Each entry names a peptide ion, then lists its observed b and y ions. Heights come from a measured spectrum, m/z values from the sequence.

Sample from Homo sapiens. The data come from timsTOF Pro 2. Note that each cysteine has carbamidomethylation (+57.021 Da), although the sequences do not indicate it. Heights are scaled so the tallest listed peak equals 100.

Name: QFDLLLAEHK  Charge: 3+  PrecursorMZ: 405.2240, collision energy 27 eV
242.629 100 y4^2+
284.172 71 y2
391.161 56 b3
413.214 56 y3
484.251 51 y4
504.245 60 b4
597.336 34 y5
710.420 29 y6

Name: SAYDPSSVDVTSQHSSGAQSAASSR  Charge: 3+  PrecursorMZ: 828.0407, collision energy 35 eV
420.220 50 y4
437.167 67 b4
534.219 39 b5
573.268 25 y12^2+
578.289 44 y6
708.284 47 b7
731.337 38 y15^2+
777.385 44 y8
807.352 44 b8
838.385 44 y17^2+
887.919 45 y18^2+
888.887 35 b18^2+
921.438 30 y10
931.435 62 y19^2+
952.917 60 b19^2+
974.951 57 y20^2+
1021.447 48 b10
1023.478 90 y21^2+
1080.991 100 y22^2+
1162.523 66 y23^2+

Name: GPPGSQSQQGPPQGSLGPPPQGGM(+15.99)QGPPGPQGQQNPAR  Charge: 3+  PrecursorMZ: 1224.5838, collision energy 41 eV
343.209 57 y3
457.252 52 y4
524.246 23 b6
611.278 52 b7
623.818 100 y12^2+
652.329 67 y13^2+
739.337 35 b8
770.390 35 y7
789.876 37 y15^2+
867.396 53 b9
924.417 30 b10
1021.470 52 b11
1052.523 65 y10
1056.506 41 y21^2+
1085.016 47 y22^2+
1141.558 14 y23^2+
1213.585 85 y25^2+
1246.581 9 b13
1246.629 38 y12
1303.650 22 y13
1374.667 38 y28^2+
1390.635 8 b15
1403.178 35 y29^2+
1503.719 35 b16

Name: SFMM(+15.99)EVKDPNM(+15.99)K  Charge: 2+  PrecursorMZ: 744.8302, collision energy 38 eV
294.148 95 y2
366.148 84 b3
505.244 73 y4
642.226 62 b5
741.295 100 b6
748.366 65 y6
847.434 73 y7
984.417 62 b8
1254.553 69 y10

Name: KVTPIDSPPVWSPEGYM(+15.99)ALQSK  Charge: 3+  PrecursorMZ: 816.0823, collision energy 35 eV
329.218 25 b3
362.203 33 y3
468.263 39 b9^2+
539.355 27 b5
546.325 33 y5
570.274 100 y10^2+
610.837 58 b11^2+
613.790 32 y11^2+
654.353 80 b12^2+
654.382 28 b6
693.360 28 y6
706.829 26 y12^2+
741.414 25 b7
767.401 26 b14^2+
853.416 39 y15^2+
856.423 18 y7
896.932 30 y16^2+
913.445 34 y8
1034.588 23 b10
1107.051 40 b20^2+
1139.540 15 y10
1220.667 31 b11
1226.572 6 y11
1307.699 17 b12
1412.651 13 y12
1608.773 11 y14

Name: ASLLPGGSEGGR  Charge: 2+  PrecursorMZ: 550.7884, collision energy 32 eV
272.160 50 b3
385.245 26 b4
482.297 26 b5
505.237 31 y5
562.258 51 y6
619.279 23 y7
716.332 100 y8
829.416 17 y9
869.436 25 b10

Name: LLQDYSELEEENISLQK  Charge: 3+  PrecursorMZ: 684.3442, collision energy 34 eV
355.234 35 b3
388.255 50 y3
470.261 40 b4
475.287 100 y4
588.372 39 y5
633.324 55 b5
702.414 66 y6
720.356 52 b6
831.457 16 y7
848.899 38 y14^2+
849.399 33 b7
960.500 18 y8
962.483 22 b8
1089.542 19 y9
1091.526 23 b9
1202.626 38 y10

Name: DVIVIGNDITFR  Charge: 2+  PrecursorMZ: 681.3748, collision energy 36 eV
215.103 17 b2
322.187 23 y2
328.187 60 b3
423.235 23 y3
427.255 22 b4
536.319 24 y4
540.339 23 b5
651.346 13 y5
765.389 27 y6
822.410 100 y7
935.495 42 y8
1034.563 18 y9
1147.647 18 y10

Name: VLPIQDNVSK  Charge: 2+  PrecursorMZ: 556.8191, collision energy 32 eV
447.256 57 y4
562.283 56 y5
690.342 100 y6
803.426 25 y7
900.479 87 y8
966.525 6 b9
1013.563 25 y9

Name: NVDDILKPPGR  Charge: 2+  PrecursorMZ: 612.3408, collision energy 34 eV
329.146 16 b3
329.193 19 y3
426.246 100 y4
444.173 64 b4
554.341 62 y5
557.257 38 b5
667.425 49 y6
670.341 43 b6
780.509 21 y7
798.436 19 b7
895.536 2 y8
1010.563 21 y9
1049.563 14 b10

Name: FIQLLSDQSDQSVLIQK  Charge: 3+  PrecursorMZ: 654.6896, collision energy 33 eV
388.255 100 y3
389.218 74 b3
501.340 53 y4
502.302 64 b4
509.282 54 y9^2+
600.408 28 y5
615.386 75 b5
687.440 66 y6
815.499 60 y7
930.525 48 y8
945.504 60 b8
1017.557 34 y9
1347.675 69 y12

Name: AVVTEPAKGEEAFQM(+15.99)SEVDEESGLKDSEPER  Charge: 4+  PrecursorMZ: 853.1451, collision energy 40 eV
270.181 38 b3
371.229 66 b4
401.214 49 y3
500.271 100 b5
530.257 54 y4
556.285 38 b11^2+
591.804 4 b12^2+
617.289 72 y5
665.338 49 b13^2+
668.361 46 b7
729.367 53 b14^2+
732.316 61 y6
745.834 15 y13^2+
795.368 65 y14^2+
802.885 67 b15^2+
853.478 29 b9
859.889 48 y15^2+
860.411 54 y7
903.405 33 y16^2+
910.922 37 b17^2+
960.456 36 b18^2+
973.495 34 y8
976.923 61 y17^2+
982.520 46 b10
1017.970 71 b19^2+
1030.516 32 y9
1040.952 57 y18^2+
1111.563 21 b11
1117.548 17 y10
1182.600 17 b12
1190.528 4 b22^2+
1214.526 46 y21^2+
1246.591 36 y11
1329.668 26 b13
1371.606 37 y24^2+